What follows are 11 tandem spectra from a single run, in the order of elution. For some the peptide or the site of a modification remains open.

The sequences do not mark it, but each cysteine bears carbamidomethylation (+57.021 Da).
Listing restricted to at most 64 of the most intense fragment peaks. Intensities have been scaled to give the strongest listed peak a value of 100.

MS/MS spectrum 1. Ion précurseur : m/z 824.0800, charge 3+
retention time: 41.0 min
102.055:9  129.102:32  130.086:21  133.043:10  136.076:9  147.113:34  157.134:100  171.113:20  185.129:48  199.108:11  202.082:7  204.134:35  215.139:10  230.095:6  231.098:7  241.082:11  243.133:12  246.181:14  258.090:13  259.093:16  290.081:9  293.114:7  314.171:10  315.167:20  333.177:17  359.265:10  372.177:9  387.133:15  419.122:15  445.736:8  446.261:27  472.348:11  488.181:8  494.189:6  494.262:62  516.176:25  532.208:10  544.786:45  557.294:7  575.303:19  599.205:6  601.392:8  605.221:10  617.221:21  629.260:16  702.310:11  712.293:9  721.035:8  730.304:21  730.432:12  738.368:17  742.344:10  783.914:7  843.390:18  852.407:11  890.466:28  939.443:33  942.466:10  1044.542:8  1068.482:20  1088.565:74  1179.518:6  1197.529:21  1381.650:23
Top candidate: [+43.0058]-LASYLDKVRALEESNYELEGK
Estimated confidence: 90%
Runners-up: -
PTMs: carbamylation on the N-terminus | Chemical formula: C108H172N28O38 | Bond coverage: 12 of 20 | Neutral mass: 2469.218 Da
Peaks accounted for: y_1 = 147.11; y_2 = 204.13; y_3 = 333.18; y_4 = 446.26; y_5 = 575.30; y_6 = 738.37; y_7 = 852.41; y_8 = 939.44; y_9 = 1068.48; y_10 = 1197.53; y_12 = 1381.65; b_3 = 315.17; y_1-NH3 = 130.09; y_5-H2O = 557.29; y_10-H2O = 1179.52; a_1 = 129.10; internal-ALE = 314.17; internal-LEE = 372.18; internal-ESNY = 494.19; E immonium = 102.06; Y immonium = 136.08

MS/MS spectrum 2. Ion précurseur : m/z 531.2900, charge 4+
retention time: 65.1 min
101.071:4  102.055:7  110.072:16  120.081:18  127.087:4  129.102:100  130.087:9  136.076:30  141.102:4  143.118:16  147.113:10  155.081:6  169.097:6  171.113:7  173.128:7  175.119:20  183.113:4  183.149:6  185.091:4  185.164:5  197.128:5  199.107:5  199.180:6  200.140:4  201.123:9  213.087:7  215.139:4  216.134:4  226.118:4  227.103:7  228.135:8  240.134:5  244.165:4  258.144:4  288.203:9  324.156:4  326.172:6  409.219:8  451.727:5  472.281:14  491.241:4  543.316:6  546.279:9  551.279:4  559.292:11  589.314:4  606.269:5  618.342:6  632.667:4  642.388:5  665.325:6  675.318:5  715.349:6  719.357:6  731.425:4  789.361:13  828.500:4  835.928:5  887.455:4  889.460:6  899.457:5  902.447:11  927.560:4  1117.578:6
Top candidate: KVPPELNNISKLNEHFSR
Estimated confidence: 90%
Runners-up: -
PTMs: none | Chemical formula: C94H152N28O28 | Bond coverage: 8 of 17 | Neutral mass: 2121.131 Da
Peaks accounted for: y_1 = 175.12; y_3 = 409.22; y_4 = 546.28; y_5 = 675.32; y_6 = 789.36; y_7 = 902.45; y_7++ = 451.73; y_9 = 1117.58; y_9++ = 559.29; y_15++ = 899.46; internal-PPE = 324.16; internal-PPELN = 551.28; internal-PPELNN = 665.33; E immonium = 102.06; H immonium = 110.07; F immonium = 120.08

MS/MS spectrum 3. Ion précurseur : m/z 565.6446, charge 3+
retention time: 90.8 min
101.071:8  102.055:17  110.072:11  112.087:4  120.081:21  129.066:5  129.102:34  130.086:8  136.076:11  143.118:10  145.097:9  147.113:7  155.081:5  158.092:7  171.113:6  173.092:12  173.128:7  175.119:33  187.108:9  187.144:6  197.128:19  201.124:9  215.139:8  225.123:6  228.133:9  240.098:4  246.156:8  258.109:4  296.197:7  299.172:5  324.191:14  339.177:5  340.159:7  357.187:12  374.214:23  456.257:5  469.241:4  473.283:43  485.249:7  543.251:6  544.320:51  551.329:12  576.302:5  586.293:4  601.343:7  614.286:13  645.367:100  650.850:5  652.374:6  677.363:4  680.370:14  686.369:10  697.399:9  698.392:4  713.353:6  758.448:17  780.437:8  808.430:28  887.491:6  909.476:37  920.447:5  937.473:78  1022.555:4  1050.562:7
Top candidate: [-17.0265]-QLVAREQEITAVQAR
Estimated confidence: 99%
Runners-up: -
PTMs: cyclisation to pyroglutamate on the N-terminus | Chemical formula: C72H123N23O24 | Bond coverage: 13 of 14 | Neutral mass: 1693.912 Da
Peaks accounted for: y_1 = 175.12; y_2 = 246.16; y_3 = 374.21; y_4 = 473.28; y_5 = 544.32; y_6 = 645.37; y_7 = 758.45; y_8 = 887.49; y_11++ = 650.85; y_12++ = 686.37; b_2 = 225.12; b_3 = 324.19; b_5 = 551.33; b_6 = 680.37; b_7 = 808.43; b_8 = 937.47; b_8++ = 469.24; b_9 = 1050.56; b_10++ = 576.30; y_1-NH3 = 158.09; y_3-NH3 = 357.19; y_4-NH3 = 456.26; y_12-H2O++ = 677.36; b_8-NH3 = 920.45; a_2 = 197.13; a_3 = 296.20; a_6 = 652.37; a_7 = 780.44; a_8 = 909.48; a_9 = 1022.56; internal-VA-CO = 143.12; internal-TA-CO = 145.10; internal-TA-H2O = 155.08; internal-VA = 171.11; internal-TA = 173.09; internal-IT-CO = 187.14; internal-IT = 215.14; internal-VQ = 228.13; internal-EQ-H2O = 240.10; internal-EQ = 258.11; internal-AVQ = 299.17; internal-AREQ = 485.25; internal-REQE = 543.25; Q immonium = 101.07; E immonium = 102.06; R-NH3 immonium = 112.09

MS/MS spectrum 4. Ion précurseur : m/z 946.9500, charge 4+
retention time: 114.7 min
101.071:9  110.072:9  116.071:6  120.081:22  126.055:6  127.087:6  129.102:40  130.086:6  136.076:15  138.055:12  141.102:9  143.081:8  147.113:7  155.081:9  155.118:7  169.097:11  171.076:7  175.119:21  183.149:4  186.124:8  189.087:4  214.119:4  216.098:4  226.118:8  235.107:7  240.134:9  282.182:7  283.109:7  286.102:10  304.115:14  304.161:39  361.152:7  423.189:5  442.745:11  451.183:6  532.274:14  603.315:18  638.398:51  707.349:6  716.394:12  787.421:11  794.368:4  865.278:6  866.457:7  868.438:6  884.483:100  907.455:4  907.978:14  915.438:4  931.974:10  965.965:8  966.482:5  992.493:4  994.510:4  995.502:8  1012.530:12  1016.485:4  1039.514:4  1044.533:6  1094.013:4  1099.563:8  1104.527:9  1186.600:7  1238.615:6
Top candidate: STDFAPIKEDFGQEKKTDDVEAM[+15.9949]SSQPALALDER
Estimated confidence: 90%
Runners-up: -
PTMs: oxidation on M23 | Chemical formula: C161H254N42O61S | Bond coverage: 15 of 33 | Neutral mass: 3783.771 Da
Peaks accounted for: y_1 = 175.12; y_2 = 304.16; y_4 = 532.27; y_5 = 603.32; y_6 = 716.39; y_7 = 787.42; y_8 = 884.48; y_8++ = 442.75; y_9 = 1012.53; y_10 = 1099.56; y_11 = 1186.60; b_2 = 189.09; b_3 = 304.12; b_4 = 451.18; b_10 = 1104.53; b_21+++ = 794.37; y_8-H2O = 866.46; y_9-NH3 = 995.50; b_2-H2O = 171.08; b_3-H2O = 286.10; a_4 = 423.19; internal-AP-CO = 141.10; internal-AP = 169.10; internal-SQ = 216.10; internal-QP = 226.12; internal-API = 282.18; Q immonium = 101.07; F immonium = 120.08

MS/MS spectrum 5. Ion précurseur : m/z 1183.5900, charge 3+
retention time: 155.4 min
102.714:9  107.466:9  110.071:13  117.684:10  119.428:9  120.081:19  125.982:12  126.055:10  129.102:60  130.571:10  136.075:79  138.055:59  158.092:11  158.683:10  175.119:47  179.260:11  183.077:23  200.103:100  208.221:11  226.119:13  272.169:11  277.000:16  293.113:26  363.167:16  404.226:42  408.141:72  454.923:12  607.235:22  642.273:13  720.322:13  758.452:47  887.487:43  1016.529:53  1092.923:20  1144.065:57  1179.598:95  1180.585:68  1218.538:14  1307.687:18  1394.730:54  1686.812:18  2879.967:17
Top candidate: AQYEDIAQKSKAEAESLYQSKYEELQITAGR as its M+1 isotope
Estimated confidence: 50%
Runners-up: AQYEDIAQKSKAEAESLYQ[+0.9840]SKYEELQITAGR, probability 40%
Deamidation and a 13C precursor both add about 1 Da.
Neutral mass: 3547.748 Da (M+1 peak)
Peaks accounted for for the leading candidate: y_1 = 175.12; y_4 = 404.23; y_7 = 758.45; y_8 = 887.49; y_9 = 1016.53; y_10 = 1179.60; y_11 = 1307.69; y_12 = 1394.73; b_2 = 200.10; b_3 = 363.17; b_5 = 607.24; b_6 = 720.32; y_1-NH3 = 158.09; b_2-NH3 = 183.08; internal-YE = 293.11; internal-YED = 408.14; Y immonium = 136.08

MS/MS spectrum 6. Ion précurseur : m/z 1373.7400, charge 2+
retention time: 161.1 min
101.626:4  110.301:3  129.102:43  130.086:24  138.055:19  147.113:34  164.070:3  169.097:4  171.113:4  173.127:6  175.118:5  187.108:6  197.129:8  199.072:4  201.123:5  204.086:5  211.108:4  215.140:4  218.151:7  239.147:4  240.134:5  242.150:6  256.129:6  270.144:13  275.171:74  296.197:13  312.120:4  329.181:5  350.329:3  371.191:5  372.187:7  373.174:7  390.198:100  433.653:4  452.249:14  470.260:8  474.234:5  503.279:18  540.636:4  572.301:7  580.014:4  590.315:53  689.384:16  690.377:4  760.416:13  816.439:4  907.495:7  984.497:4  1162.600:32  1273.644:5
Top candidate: LTVSSLQESGLKVNQPASFAVSLN[+0.9840]GAK
Estimated confidence: 90%
Runners-up: -
PTMs: deamidation on N24 | Chemical formula: C120H200N32O41 | Bond coverage: 12 of 26 | Neutral mass: 2745.465 Da
Peaks accounted for: y_1 = 147.11; y_2 = 218.15; y_3 = 275.17; y_4 = 390.20; y_5 = 503.28; y_6 = 590.32; y_7 = 689.38; y_8 = 760.42; y_9 = 907.50; y_12 = 1162.60; y_16++ = 816.44; b_2 = 215.14; y_1-H2O = 129.10; y_1-NH3 = 130.09; y_2-NH3 = 201.12; y_4-H2O = 372.19; y_4-NH3 = 373.17; y_6-H2O = 572.30; y_13-NH3 = 1273.64; b_2-H2O = 197.13; b_3-H2O = 296.20; b_5-H2O = 470.26; b_10-H2O = 984.50; internal-PA = 169.10; internal-GL = 171.11; internal-VS = 187.11; internal-LQ = 242.15; internal-PAS = 256.13; internal-SLQ = 329.18; internal-LQE = 371.19; internal-PASFA = 474.23

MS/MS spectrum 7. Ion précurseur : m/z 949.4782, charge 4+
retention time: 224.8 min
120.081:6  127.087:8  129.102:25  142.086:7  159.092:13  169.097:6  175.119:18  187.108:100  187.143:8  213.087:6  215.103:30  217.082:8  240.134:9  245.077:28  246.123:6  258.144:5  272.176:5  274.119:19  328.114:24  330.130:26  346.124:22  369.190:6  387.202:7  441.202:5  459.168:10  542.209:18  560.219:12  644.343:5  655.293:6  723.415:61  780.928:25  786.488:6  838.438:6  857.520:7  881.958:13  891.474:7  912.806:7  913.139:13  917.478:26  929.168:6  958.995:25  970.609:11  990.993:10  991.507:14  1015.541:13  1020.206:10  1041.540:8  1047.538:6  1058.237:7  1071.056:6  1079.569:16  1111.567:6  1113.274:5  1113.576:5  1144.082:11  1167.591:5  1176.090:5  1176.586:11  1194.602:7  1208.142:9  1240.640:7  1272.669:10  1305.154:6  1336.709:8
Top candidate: DVDETISWIKEKEQLM[+15.9949]ASDDFGRDLASVQALLR
Estimated confidence: 99%
Runners-up: -
PTMs: oxidation on M16 | Chemical formula: C164H264N44O57S | Bond coverage: 19 of 32 | Neutral mass: 3793.884 Da
Peaks accounted for: y_1 = 175.12; y_7 = 786.49; y_8 = 857.52; y_9 = 970.61; y_13++ = 723.42; y_14++ = 780.93; y_15++ = 838.44; y_16++ = 881.96; y_17++ = 917.48; y_18++ = 990.99; y_19++ = 1047.54; y_20++ = 1111.57; y_21++ = 1176.09; y_24+++ = 912.81; y_27+++ = 1041.54; b_2 = 215.10; b_3 = 330.13; b_4 = 459.17; b_5 = 560.22; y_18-CH4SO++ = 959.00; y_19-CH4SO++ = 1015.54; y_20-CH4SO++ = 1079.57; y_21-CH4SO++ = 1144.08; b_5-H2O = 542.21; b_6-H2O = 655.29; a_2 = 187.11; internal-DE-CO = 217.08; internal-KE-H2O = 240.13; internal-DE = 245.08; internal-SW-CO = 246.12; internal-KE = 258.14; internal-SW = 274.12; internal-DET-H2O = 328.11; internal-DET = 346.12; internal-ISW-H2O = 369.19; internal-ISW = 387.20; F immonium = 120.08; W immonium = 159.09; y_24+++ isotope = 913.14; y_21++ isotope = 1176.59

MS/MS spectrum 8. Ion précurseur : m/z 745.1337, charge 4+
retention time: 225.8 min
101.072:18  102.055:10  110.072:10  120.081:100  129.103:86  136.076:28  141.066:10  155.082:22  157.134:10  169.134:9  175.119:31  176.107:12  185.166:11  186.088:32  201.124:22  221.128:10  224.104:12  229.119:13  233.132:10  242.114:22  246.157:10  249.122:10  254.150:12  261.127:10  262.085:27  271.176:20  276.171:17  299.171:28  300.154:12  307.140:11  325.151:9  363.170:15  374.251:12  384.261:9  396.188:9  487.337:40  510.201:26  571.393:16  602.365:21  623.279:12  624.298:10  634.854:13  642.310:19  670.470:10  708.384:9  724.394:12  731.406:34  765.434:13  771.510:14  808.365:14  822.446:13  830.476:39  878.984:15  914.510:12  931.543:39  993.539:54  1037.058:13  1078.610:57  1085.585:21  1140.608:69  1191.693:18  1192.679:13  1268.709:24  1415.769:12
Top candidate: FTNM[+15.9949]LGQPGSTALDLFKFYVEDLKAR
Estimated confidence: 99%
Runners-up: -
PTMs: oxidation on M4 | Chemical formula: C136H209N33O40S | Bond coverage: 20 of 25 | Neutral mass: 2976.506 Da
Peaks accounted for: y_1 = 175.12; y_2 = 246.16; y_3 = 374.25; y_4 = 487.34; y_5 = 602.37; y_6 = 731.41; y_7 = 830.48; y_8 = 993.54; y_9 = 1140.61; y_10 = 1268.71; y_10++ = 634.85; y_11 = 1415.77; y_11++ = 708.38; y_13++ = 822.45; y_14++ = 878.98; y_15++ = 914.51; y_18++ = 1037.06; y_19++ = 1085.59; b_2 = 249.12; b_3 = 363.17; b_4 = 510.20; b_5 = 623.28; b_7 = 808.37; a_2 = 221.13; internal-PG = 155.08; internal-GQ = 186.09; internal-LD-CO = 201.12; internal-PGS-H2O = 224.10; internal-LD = 229.12; internal-M[+15.9949]L-CO = 233.13; internal-PGS = 242.11; internal-M[+15.9949]L = 261.13; internal-NM[+15.9949] = 262.09; internal-FK = 276.17; internal-LGQ = 299.17; internal-ALD = 300.15; Q immonium = 101.07; E immonium = 102.06; F immonium = 120.08; Y immonium = 136.08

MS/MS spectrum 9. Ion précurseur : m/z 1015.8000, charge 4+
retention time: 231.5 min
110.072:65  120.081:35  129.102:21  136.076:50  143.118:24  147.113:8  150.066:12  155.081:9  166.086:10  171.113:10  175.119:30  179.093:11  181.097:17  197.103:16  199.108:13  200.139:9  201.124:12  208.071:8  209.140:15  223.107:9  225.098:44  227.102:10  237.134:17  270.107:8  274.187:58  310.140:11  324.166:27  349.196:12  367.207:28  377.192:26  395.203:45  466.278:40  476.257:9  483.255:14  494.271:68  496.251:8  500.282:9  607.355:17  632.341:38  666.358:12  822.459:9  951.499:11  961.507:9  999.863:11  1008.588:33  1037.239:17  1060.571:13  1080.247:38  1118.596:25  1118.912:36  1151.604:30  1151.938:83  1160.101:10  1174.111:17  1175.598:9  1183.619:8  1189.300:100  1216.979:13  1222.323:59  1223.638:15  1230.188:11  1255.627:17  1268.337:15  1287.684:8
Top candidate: GISHVIVDEIHERDINTDFLLVVLRDVVQAYPEVR as its M+1 isotope
Estimated confidence: 90%
Runners-up: -
PTMs: none | Chemical formula: C182H292N50O55 | Bond coverage: 17 of 34 | Neutral mass: 4059.171 Da (M+1 peak)
Peaks accounted for: y_1 = 175.12; y_2 = 274.19; y_4 = 500.28; y_8 = 961.51; y_9 = 1060.57; y_10 = 1175.60; y_11++ = 666.36; y_17++ = 1008.59; y_21++ = 1230.19; y_22++ = 1287.68; y_26+++ = 1037.24; y_27+++ = 1080.25; y_28+++ = 1118.60; y_29+++ = 1151.60; y_30+++ = 1189.30; y_31+++ = 1222.32; b_2 = 171.11; b_4 = 395.20; b_5 = 494.27; b_6 = 607.36; y_4-NH3 = 483.26; b_4-H2O = 377.19; b_5-H2O = 476.26; a_2 = 143.12; a_4 = 367.21; a_5 = 466.28; internal-SH-CO = 197.10; internal-PE-CO = 199.11; internal-IS = 201.12; internal-HV-CO = 209.14; internal-SH = 225.10; internal-PE = 227.10; internal-HV = 237.13; internal-SHV = 324.17; H immonium = 110.07; F immonium = 120.08; Y immonium = 136.08; y_29+++ isotope = 1151.94

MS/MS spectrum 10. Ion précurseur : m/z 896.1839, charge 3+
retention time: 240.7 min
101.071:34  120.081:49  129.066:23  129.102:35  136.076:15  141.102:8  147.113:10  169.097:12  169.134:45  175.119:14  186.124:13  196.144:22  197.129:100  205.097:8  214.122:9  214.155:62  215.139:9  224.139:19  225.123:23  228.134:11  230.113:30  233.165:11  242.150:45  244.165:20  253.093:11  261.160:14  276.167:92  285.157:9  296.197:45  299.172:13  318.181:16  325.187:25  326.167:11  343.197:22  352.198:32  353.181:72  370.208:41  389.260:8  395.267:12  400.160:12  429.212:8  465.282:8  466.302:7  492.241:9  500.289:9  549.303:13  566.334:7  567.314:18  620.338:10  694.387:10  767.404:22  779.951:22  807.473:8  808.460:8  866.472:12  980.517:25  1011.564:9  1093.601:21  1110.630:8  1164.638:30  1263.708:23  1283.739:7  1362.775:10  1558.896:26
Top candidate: QIQITQLFGVPVVVALNVFKTDTR
Estimated confidence: 99%
Runners-up: -
PTMs: none | Chemical formula: C124H204N32O34 | Bond coverage: 14 of 23 | Neutral mass: 2685.530 Da
Peaks accounted for: y_1 = 175.12; y_2 = 276.17; y_4 = 492.24; y_5 = 620.34; y_6 = 767.40; y_7 = 866.47; y_8 = 980.52; y_9 = 1093.60; y_10 = 1164.64; y_11 = 1263.71; y_12 = 1362.78; y_14 = 1558.90; y_14++ = 779.95; b_2 = 242.15; b_3 = 370.21; b_2-H2O = 224.14; b_2-NH3 = 225.12; b_3-H2O = 352.20; b_3-NH3 = 353.18; b_4-H2O = 465.28; b_5-H2O = 566.33; b_5-NH3 = 567.31; b_6-H2O = 694.39; b_7-H2O = 807.47; b_7-NH3 = 808.46; b_9-H2O = 1011.56; b_10-H2O = 1110.63; a_1 = 101.07; a_2 = 214.16; internal-VP-CO = 169.13; internal-VP = 197.13; internal-FG = 205.10; internal-IT = 215.14; internal-LN = 228.13; internal-TQ = 230.11; internal-LF-CO = 233.17; internal-LF = 261.16; internal-VPV = 296.20; internal-ALN = 299.17; internal-LFG = 318.18; internal-QIT-H2O = 325.19; internal-QIT = 343.20; internal-VPVV = 395.27; internal-PVVVA = 466.30; F immonium = 120.08

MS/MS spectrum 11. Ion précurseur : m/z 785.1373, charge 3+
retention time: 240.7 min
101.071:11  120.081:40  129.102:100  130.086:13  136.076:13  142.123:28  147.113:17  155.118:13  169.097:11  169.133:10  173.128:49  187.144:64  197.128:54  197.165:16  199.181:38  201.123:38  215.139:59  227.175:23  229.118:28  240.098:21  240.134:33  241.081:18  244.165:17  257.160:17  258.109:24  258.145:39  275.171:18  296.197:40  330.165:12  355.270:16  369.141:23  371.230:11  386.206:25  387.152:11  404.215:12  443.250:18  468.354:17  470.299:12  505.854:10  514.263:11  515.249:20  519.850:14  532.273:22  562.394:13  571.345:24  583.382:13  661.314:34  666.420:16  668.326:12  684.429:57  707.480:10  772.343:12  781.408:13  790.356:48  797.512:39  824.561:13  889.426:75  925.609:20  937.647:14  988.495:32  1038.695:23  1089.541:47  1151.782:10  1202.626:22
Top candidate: ITVEKIIKIIITVVEEQEQK
Estimated confidence: 99%
Runners-up: -
PTMs: none | Chemical formula: C107H189N25O33 | Bond coverage: 17 of 19 | Neutral mass: 2352.390 Da
Peaks accounted for: y_1 = 147.11; y_2 = 275.17; y_3 = 404.22; y_4 = 532.27; y_5 = 661.31; y_6 = 790.36; y_7 = 889.43; y_8 = 988.50; y_9 = 1089.54; y_10 = 1202.63; b_2 = 215.14; b_4 = 443.25; b_5 = 571.35; b_6 = 684.43; b_7 = 797.51; b_8 = 925.61; b_9 = 1038.70; b_9++ = 519.85; b_10 = 1151.78; y_1-H2O = 129.10; y_1-NH3 = 130.09; y_2-H2O = 257.16; y_2-NH3 = 258.15; y_3-H2O = 386.21; y_4-H2O = 514.26; y_4-NH3 = 515.25; y_6-H2O = 772.34; b_2-H2O = 197.13; b_3-H2O = 296.20; b_6-H2O = 666.42; a_2 = 187.14; internal-TV-CO = 173.13; internal-II-CO = 199.18; internal-TV = 201.12; internal-II = 227.18; internal-VE = 229.12; internal-EQ-H2O = 240.10; internal-EQ = 258.11; internal-TVE = 330.17; internal-KII = 355.27; internal-EEQ-H2O = 369.14; internal-EKI = 371.23; internal-EEQ = 387.15; internal-IIKI = 468.35; internal-VEKI = 470.30; Q immonium = 101.07

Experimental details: Species sampled: Homo sapiens. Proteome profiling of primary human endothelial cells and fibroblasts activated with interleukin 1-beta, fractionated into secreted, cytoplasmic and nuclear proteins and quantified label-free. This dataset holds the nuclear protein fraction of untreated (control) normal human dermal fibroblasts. Enzymatic digestion was performed using trypsin. The peptide ions were fragmented by HCD.